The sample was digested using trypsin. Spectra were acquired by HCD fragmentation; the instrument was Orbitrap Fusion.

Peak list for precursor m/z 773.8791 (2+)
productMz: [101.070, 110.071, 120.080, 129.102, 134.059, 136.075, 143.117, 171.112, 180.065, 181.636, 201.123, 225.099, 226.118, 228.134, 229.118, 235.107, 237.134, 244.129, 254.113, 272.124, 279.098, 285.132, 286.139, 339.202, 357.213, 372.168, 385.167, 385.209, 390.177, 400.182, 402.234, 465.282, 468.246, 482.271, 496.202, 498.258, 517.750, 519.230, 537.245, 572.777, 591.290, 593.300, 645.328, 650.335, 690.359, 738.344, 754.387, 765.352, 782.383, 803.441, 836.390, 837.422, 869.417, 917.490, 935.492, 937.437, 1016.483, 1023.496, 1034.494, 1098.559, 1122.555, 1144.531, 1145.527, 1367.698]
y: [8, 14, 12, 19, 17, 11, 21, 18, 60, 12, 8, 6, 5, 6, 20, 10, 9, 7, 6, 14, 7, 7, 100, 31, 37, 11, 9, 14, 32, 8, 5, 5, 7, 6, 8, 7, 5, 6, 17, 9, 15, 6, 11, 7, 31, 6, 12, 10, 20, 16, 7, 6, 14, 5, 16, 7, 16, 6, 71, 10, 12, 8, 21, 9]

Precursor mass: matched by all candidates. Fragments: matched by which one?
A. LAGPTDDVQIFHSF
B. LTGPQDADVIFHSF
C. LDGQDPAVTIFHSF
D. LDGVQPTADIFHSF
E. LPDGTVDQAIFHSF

LDGVQPTADIFHSF (D).

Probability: 99%
Matched peaks:
286.139 b3
1034.494 y9
357.213 a4
390.177 y3
1145.527 y10-NH3
229.118 b2
537.245 y4
1016.483 y9-H2O
272.124 DGV internal
385.209 b4
110.071 Imm-H
120.080 Imm-F
645.328 PTADIF internal
372.168 y3-H2O
765.352 y6
235.107 y2-H2O
572.777 y10-H2O 2+
201.123 a2
1144.531 y10-H2O
400.182 DGVQ internal
101.070 Imm-Q
650.335 y5
498.258 PTADI internal
285.132 FH internal
937.437 y8
836.390 y7
519.230 y4-H2O
228.134 VQ internal
225.099 HS internal
517.750 y9 2+
226.118 QP internal